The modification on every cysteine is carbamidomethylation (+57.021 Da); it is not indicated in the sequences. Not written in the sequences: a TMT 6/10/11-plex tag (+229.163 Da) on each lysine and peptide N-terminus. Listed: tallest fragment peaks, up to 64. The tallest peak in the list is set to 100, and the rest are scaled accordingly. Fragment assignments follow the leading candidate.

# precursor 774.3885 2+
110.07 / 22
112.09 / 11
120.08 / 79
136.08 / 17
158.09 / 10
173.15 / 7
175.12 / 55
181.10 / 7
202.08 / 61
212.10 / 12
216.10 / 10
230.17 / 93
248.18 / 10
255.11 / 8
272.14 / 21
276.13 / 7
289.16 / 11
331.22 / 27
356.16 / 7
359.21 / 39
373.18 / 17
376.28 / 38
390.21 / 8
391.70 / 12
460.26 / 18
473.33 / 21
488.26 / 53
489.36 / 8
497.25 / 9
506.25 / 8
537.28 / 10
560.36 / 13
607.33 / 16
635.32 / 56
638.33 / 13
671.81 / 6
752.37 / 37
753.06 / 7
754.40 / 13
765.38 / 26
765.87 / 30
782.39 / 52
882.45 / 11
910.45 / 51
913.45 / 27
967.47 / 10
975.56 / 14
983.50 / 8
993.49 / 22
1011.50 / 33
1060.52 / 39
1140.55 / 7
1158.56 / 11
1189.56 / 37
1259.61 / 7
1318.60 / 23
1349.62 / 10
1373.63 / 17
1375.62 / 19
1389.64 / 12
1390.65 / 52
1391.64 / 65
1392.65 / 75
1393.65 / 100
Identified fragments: y1 +R at 175.12, y2 +N at 289.16, y3 +T at 390.21, y4 +F at 537.28, y5 +T at 638.33, y7 +FQ at 913.45, y8 +F at 1060.52, y9 +E at 1189.56, b1 +E at 359.21, b2 +E at 488.26, b3 +F at 635.32, b4 +F at 782.39, b5 +Q at 910.45, b6 +T at 1011.50, b7 +F at 1158.56, b8 +T at 1259.61, y1-NH3 at 158.09, y2-NH3 at 272.14, y3-NH3 at 373.18, b6-H2O at 993.49, b7-H2O at 1140.55, a1 at 331.22, a2 at 460.26, a3 at 607.33, a4 at 754.40, a5 at 882.45, a6 at 983.50, p-H2O²⁺ at 765.38, p-NH3²⁺ at 765.87, int. TN at 216.10, int. FQ at 276.13, immonium R-NH3 at 112.09, immonium F at 120.08, intact tag at 230.17
Possible peptides:
  EEFFQTFTNR, 99%
Modifications: only the fixed ones
Molecular formula: C68[13C]4H103N16[15N]O21
Theoretical neutral mass: 1546.7619 Da
Error: +0.4 ppm
Matched intensity: 57%
Backbone bonds with an ion: 9 of 9
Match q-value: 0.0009
Measured neutral mass: 1546.762 Da
Order taken from the database: none

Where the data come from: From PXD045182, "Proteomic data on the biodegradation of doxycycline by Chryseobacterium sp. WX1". Sample origin: Chryseobacterium sp. P567. Sample conditions: strain: WX1; material: cells; time: 24 h; medium: doxycycline degradation medium. Proteins were digested with trypsin. MS instrument: Orbitrap Exploris 480 | fragmentation: HCD.